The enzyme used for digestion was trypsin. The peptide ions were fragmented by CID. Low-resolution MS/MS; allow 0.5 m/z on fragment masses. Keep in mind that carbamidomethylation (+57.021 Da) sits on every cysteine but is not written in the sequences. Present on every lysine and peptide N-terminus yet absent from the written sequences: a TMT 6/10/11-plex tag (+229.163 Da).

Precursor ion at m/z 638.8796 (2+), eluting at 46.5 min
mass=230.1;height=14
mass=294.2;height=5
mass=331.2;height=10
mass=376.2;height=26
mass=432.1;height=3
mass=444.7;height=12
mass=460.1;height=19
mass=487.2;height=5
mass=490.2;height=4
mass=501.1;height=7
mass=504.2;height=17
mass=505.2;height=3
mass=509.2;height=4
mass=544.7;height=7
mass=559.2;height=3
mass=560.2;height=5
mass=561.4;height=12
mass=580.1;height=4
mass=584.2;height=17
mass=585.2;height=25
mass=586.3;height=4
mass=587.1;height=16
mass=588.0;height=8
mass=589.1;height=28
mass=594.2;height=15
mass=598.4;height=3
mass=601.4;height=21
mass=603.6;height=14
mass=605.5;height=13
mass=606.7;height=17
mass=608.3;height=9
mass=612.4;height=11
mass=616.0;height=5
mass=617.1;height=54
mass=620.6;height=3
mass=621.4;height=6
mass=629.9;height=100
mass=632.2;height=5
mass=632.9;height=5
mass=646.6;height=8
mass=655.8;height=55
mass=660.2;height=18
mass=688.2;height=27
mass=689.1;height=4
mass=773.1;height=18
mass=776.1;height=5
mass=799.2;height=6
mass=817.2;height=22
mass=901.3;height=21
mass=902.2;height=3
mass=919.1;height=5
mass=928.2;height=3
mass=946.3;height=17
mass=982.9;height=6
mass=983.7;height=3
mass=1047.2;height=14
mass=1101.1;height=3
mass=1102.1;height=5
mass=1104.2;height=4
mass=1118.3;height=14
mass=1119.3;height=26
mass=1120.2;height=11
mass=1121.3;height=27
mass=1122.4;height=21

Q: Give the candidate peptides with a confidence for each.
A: TEEALQK
Match probability: 0.99

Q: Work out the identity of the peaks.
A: 376.2 = y1 +K; 504.2 = y2 +Q; 617.1 = y3 +L; 688.2 = y4 +A; 817.2 = y5 +E; 946.3 = y6 +E; 460.1 = b2 +TE; 589.1 = b3 +E; 660.2 = b4 +A; 773.1 = b5 +L; 901.3 = b6 +Q; 799.2 = y5-H2O; 432.1 = a2; 632.2 = a4; 629.9 = p-H2O++; 505.2 = y2 isotope; 689.1 = y4 isotope; 902.2 = b6 isotope

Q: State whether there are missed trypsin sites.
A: No.